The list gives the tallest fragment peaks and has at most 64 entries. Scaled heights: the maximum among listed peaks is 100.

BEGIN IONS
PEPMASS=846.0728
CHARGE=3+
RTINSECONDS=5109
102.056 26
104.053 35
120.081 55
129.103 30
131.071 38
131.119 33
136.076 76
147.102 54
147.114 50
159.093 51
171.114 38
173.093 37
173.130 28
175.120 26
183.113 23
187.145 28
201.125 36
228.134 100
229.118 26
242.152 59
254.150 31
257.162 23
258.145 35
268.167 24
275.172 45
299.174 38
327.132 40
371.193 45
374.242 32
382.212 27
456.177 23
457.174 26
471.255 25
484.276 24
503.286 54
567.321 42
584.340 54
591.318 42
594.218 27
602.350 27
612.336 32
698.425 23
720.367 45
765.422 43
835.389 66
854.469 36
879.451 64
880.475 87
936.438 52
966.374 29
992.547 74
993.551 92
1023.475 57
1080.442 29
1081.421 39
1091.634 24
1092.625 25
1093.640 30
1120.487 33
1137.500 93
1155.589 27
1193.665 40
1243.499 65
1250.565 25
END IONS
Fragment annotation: imm. E 102.056; imm. M 104.053; imm. W 159.093; y1 175.120; b2 242.152; internal QIE 371.193; b4 484.276; y5 591.318; b5 612.336; y6 720.367; y7 835.389; b7 854.469; y8 936.438; y9 1023.475; y10-NH3 1120.487; y10 1137.500; b9 1155.589; y11 1250.565
Rank 1: LQIEQLEWDMLNSTDETEVSR
Confidence in the match: firm
Alternative assignments: none
Calculated mass: 2535.1799 Da; Precursor mass error: +6.6 ppm; Share of listed intensity explained: 29%; Cleavages seen: 13 of 20; From protein: External NADH-ubiquinone oxidoreductase 2, mitochondrial (NDE2, Q07500); Position in protein: 439-459; Species: Saccharomyces cerevisiae; Neutral mass: 2535.197 Da

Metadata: The sample is from Saccharomyces cerevisiae. The sample: material: mitochondria; genotype: fmp40 deletion; method: Orbitrap Exploris 480, DDA positive mode. Protease: trypsin. Tandem mass spectra were obtained by HCD.